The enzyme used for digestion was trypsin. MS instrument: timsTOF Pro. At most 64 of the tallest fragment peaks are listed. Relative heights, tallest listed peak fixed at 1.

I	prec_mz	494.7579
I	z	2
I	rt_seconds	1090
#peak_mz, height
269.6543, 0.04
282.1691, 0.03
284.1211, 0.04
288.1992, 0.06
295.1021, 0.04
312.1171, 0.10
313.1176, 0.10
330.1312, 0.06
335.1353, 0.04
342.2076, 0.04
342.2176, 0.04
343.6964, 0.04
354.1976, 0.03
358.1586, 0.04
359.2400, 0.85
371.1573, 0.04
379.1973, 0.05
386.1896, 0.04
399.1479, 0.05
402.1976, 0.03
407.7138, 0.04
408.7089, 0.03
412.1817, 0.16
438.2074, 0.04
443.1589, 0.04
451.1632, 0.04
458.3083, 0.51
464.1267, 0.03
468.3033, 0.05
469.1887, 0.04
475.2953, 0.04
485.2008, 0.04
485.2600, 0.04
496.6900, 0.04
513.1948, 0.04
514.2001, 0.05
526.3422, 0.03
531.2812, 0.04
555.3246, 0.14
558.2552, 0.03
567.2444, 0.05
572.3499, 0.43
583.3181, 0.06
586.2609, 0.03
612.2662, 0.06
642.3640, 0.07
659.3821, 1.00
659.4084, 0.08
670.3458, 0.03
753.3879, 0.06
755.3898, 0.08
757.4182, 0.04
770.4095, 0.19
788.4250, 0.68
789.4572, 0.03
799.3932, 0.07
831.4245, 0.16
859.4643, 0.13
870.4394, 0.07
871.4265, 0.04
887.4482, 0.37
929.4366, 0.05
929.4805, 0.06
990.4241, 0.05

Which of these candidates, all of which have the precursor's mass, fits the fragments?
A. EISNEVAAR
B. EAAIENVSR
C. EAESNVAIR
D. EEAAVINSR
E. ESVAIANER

Answer: C (EAESNVAIR). The b and y ions that match come to 1 for A, 2 for B, 8 for C, 3 for D and 1 for E.

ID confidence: 99%
Peak identities: {"288.20": "y2", "312.12": "b3-H2O", "330.13": "b3", "342.22": "y3-NH3", "359.24": "y3", "399.15": "b4-H2O", "458.31": "y4", "513.19": "b5-H2O", "555.32": "y5-NH3", "572.35": "y5", "612.27": "b6-H2O", "659.38": "y6", "770.41": "y7-H2O", "788.43": "y7", "859.46": "y8"}